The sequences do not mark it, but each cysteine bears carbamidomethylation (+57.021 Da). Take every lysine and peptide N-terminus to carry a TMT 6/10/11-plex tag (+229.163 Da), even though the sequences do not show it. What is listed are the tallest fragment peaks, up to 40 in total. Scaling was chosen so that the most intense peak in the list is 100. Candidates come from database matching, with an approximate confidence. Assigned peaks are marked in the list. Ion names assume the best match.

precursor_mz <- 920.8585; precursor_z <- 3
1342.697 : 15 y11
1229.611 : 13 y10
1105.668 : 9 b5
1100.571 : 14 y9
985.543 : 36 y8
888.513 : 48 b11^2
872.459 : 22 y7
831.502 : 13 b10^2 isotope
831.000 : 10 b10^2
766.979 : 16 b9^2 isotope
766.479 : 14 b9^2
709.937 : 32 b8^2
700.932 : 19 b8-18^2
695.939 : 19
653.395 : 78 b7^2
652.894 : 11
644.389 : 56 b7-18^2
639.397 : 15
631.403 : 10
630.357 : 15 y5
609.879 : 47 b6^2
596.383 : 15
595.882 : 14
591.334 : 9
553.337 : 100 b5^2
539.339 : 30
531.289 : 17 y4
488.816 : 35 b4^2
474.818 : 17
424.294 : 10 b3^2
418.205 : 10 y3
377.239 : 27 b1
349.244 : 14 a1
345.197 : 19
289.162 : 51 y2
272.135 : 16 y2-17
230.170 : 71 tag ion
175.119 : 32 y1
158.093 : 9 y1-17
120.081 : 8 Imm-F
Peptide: FLKEEISLLEDLNQVIENR 99%
Calculated mass: 2759.5475 Da; Mass error: +2.2 ppm; Intensity explained: 84%; Bonds covered: 16 of 18; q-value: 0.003; Protein: Sarcalumenin (Srl, Q7TQ48); Taxon: Mus musculus; Precursor neutral mass: 2759.554 Da; Termini: one end was not made by the enzyme; Order not shown by the fragments: L2-K3, N13-Q14

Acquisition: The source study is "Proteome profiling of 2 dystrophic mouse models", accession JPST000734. organism=Mus musculus. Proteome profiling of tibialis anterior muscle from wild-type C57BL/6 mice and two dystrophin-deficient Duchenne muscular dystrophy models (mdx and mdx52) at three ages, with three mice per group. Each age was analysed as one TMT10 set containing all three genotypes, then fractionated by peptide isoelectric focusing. Proteins were cut into peptides with trypsin. Fragment spectra were generated by HCD and measured on Q Exactive.